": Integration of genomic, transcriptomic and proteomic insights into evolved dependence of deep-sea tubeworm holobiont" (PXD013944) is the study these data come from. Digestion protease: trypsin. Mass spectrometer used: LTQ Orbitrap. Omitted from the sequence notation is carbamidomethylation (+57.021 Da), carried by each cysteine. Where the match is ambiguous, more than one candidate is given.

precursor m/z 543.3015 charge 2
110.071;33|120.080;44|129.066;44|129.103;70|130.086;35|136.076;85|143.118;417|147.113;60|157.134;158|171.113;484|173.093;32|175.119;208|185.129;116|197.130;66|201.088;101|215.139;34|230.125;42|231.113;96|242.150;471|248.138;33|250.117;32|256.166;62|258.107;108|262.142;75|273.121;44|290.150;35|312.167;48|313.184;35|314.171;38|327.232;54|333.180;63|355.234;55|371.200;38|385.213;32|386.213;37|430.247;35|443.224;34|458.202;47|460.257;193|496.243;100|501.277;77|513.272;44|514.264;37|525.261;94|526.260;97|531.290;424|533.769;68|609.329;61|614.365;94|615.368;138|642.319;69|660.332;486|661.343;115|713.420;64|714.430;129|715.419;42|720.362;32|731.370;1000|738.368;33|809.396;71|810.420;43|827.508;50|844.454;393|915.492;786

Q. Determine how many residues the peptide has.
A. 11 residues.

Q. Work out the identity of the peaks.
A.
129.066 internal-AG
143.118 a2+
157.134 internal-AL-CO
171.113 b2+
173.093 internal-AE-CO
175.119 y1+
185.129 internal-AL
201.088 internal-AE
242.150 b3+
256.166 internal-ALA
258.107 internal-EAG
273.121 y2-NH3+
290.150 y2+
314.171 internal-LAE
355.234 b4+
443.224 y4-NH3+
460.257 y4+
514.264 y5-NH3+
531.290 y5+
642.319 y6-H2O+
660.332 y6+
731.370 y7+
844.454 y8+
915.492 y9+

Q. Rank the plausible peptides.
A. AVALAEAGLDR (99%)

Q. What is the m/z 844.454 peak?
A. The identity of the m/z 844.454 peak is y8+: the last 8 residues (LAEAGLDR), charge 1+.